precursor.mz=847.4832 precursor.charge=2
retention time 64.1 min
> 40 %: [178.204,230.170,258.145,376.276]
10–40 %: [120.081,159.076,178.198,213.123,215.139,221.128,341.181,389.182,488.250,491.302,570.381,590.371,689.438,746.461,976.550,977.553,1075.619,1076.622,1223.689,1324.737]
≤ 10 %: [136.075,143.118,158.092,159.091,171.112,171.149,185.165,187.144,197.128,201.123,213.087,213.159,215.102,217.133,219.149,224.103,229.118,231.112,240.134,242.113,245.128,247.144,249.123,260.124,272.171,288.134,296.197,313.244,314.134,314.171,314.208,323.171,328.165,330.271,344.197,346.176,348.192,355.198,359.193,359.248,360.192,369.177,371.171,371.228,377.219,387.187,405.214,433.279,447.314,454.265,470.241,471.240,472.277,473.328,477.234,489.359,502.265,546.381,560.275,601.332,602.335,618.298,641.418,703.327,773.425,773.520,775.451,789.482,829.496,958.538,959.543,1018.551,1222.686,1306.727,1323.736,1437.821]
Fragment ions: 376.276 y1 +K[TMT6plex]; 491.302 y2 +D; 590.371 y3 +V; 689.438 y4 +V; 746.461 y5 +G; 976.550 y7 +ET; 1075.619 y8 +V; 1222.686 y9 +F; 1323.736 y10 +T; 159.076 b2 +SA; 258.145 b3 +V; 371.228 b4 +I; 472.277 b5 +T; 359.248 y1-NH3; 829.496 y6-H2O; 958.538 y7-H2O; 240.134 b3-H2O; 454.265 b5-H2O; 601.332 b6-H2O; 143.118 internal-AV-CO; 171.112 internal-AV; 185.165 internal-VI-CO; 187.144 internal-IT-CO; 197.128 internal-IT-H2O; 201.123 internal-VE-CO; 213.159 internal-VI; 215.102 internal-VD; 215.139 internal-IT; 219.149 internal-FV-CO; 221.128 internal-TF-CO; 229.118 internal-VE; 231.112 internal-TF-H2O; 247.144 internal-FV; 249.123 internal-TF; 296.197 internal-VIT-H2O; 314.171 internal-VVD; 314.208 internal-VIT; 348.192 internal-TFV; 387.187 internal-VETG; 477.234 internal-TFVE; 120.081 immonium F; 230.170 cleaved tag
Top hit: SAVITFVETGVVDK[TMT6plex] (prob. 0.99)
Modifications: a TMT 6/10/11-plex tag on K14
Theoretical neutral mass: 1692.9501 Da
Precursor error: +1.0 ppm
Matched intensity: 56%
Bonds covered: 11 of 13
Protein match: N-myc-interactor (Nmi, O35309)
Protein positions: 203-216
Precursor neutral mass: 1692.952 Da

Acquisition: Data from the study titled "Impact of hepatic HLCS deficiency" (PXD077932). Sampled organism(s): Mus musculus. Sample details: run type: fraction series; material: liver; genotype: Hlcs floxed; time: 24 h fasted; tmt mix: eGFP-injected control and iCre-injected Hlcs liver knockout; fraction: 14. Proteins were cut into peptides with trypsin. Instrument: Orbitrap Fusion Lumos; fragmentation: HCD.